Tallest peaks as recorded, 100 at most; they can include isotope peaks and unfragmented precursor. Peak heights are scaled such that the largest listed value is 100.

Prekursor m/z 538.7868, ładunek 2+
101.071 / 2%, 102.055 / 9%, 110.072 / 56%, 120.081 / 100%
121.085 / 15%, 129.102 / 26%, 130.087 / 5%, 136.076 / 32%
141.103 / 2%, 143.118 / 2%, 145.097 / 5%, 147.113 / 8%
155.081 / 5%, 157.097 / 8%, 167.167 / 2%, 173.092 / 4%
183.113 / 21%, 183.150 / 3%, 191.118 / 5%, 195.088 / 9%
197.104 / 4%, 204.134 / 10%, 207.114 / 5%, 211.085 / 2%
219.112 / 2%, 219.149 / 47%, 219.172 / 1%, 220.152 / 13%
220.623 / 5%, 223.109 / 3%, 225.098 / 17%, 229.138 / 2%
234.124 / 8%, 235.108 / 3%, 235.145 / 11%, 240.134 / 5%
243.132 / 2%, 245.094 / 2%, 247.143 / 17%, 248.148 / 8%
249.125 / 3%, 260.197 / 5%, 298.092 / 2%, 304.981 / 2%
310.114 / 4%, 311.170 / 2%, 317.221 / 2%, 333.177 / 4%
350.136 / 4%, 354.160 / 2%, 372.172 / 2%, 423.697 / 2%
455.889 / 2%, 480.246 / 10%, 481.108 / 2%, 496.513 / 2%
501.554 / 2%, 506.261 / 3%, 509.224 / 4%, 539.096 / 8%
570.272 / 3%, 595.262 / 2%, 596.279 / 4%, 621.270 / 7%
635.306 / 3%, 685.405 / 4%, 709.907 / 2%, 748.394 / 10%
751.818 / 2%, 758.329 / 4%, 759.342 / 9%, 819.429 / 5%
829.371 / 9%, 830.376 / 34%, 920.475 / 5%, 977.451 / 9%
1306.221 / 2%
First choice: GVTALQ(+0.98)MDIK
Estimated confidence: 90%
Modified residues: deamidation on Q6
Elemental formula: C46H81N11O16S
Monoisotopic mass: 1075.5583 Da
Precursor error: +0.6 ppm
Share of listed intensity explained: 13%
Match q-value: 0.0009
Neutral mass: 1075.559 Da
Order not shown by the fragments: G1-V2, M7-D8
Marked peaks:
  129.10 a2
  130.09 y1-NH3
  147.11 y1
  157.10 b2
  240.13 b3-H2O
  260.20 y2
  311.17 b4-H2O
  506.26 y4
  635.31 y5
  748.39 y6
  819.43 y7
  920.48 y8

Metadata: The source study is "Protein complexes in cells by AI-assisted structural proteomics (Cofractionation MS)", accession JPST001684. organism=Bacillus subtilis subsp. subtilis str. 168. The sample: strain: 168. Digest: trypsin. The mass spectrometer used for acquisition was Q Exactive.